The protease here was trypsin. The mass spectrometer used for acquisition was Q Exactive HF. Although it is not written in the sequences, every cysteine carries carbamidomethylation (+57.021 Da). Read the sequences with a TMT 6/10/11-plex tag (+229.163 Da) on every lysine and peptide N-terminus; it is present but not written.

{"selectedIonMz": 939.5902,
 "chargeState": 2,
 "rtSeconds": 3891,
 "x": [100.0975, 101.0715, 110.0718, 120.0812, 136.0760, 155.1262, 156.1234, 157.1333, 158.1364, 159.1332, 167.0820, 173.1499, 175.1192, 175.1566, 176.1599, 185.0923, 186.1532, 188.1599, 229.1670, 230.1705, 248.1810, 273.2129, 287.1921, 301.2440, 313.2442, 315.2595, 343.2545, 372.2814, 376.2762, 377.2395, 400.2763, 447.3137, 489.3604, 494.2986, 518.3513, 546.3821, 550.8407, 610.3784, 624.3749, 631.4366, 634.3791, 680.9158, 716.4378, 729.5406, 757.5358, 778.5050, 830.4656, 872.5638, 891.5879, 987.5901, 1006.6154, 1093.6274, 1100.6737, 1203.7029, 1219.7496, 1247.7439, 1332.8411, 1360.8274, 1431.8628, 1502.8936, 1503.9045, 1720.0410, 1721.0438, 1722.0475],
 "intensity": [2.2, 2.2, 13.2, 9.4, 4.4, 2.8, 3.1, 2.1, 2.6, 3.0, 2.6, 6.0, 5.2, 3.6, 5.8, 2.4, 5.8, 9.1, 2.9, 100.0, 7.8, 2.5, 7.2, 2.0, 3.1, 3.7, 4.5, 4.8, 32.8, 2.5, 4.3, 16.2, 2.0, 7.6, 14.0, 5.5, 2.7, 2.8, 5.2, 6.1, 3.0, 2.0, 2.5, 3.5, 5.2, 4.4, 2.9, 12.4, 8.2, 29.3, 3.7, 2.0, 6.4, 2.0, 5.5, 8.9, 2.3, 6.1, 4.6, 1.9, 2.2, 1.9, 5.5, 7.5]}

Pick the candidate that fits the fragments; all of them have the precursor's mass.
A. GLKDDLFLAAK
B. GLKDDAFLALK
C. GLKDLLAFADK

A = GLKDDLFLAAK. Counting the matched b and y ions gives 22 for A, 11 for B and 7 for C.

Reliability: 99%
Peak annotations: {"intact tag": 230.1705, "y1": 376.2762, "b5": 987.5901, "y2": 447.3137, "y3": 518.3513, "b4": 872.5638, "immonium F": 120.0812, "b7": 1247.7439, "y6": 891.5879, "b5++": 494.2986, "b1": 287.1921, "b6": 1100.6737, "y4": 631.4366, "b8": 1360.8274, "a7": 1219.7496, "b3": 757.5358, "b7++": 624.3749, "a2": 372.2814, "b9": 1431.8628, "y5": 778.5050, "b2": 400.2763, "y7": 1006.6154, "a3": 729.5406, "b6++": 550.8407, "b9++": 716.4378, "b10 isotope": 1503.9045, "b8++": 680.9158, "b10": 1502.8936}